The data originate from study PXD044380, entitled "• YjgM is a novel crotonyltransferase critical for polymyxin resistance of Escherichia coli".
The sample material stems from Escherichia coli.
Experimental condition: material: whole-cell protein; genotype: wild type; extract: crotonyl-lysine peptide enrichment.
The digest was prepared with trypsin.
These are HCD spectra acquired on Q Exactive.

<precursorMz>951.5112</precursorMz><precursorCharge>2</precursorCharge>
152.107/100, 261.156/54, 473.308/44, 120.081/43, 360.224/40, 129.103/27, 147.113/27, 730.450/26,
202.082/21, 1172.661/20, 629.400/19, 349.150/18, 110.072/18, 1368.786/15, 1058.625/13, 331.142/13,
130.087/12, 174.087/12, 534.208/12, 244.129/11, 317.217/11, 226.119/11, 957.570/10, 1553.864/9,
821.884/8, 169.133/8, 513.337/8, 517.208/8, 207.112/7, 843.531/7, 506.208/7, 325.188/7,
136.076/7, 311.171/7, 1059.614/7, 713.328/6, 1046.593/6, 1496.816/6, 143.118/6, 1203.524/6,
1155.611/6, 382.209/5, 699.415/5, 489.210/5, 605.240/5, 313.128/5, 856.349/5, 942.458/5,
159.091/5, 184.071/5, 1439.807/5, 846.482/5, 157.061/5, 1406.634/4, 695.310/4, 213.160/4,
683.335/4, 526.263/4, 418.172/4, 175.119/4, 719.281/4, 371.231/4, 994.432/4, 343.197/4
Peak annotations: 147.113 (y1 +K), 261.156 (y2 +N), 360.224 (y3 +V), 473.308 (y4 +I), 629.400 (y6 +GV), 730.450 (y7 +T), 843.531 (y8 +I), 957.570 (y9 +N), 1058.625 (y10 +T), 1172.661 (y11 +N), 1368.786 (y12 +K[Crotonyl]), 1553.864 (y15 +GGA), 202.082 (b2 +NS), 349.150 (b3 +F), 129.103 (y1-H2O), 130.087 (y1-NH3), 244.129 (y2-NH3), 343.197 (y3-NH3), 184.071 (b2-H2O), 331.142 (b3-H2O), 517.208 (b6-NH3), 713.328 (b7-NH3), 174.087 (a2), 213.160 (VI internal), 311.171 (K[Crotonyl]N internal), 325.188 (GAK[Crotonyl] internal), 371.231 (ITGV internal), 382.209 (AK[Crotonyl]N internal), 526.263 (K[Crotonyl]NTN internal), 120.081 (imm F)
Candidates, best first:
#1 NSFGGAK[Crotonyl]NTNITGVIVNK: 99%
Intensity explained: 61% | Source protein: Phosphate acetyltransferase (pta, P0A9M8) | Organism: Escherichia coli | Neutral mass: 1901.008 Da | Residues whose order the peaks leave open: N1-S2, G4-A6, G13-V14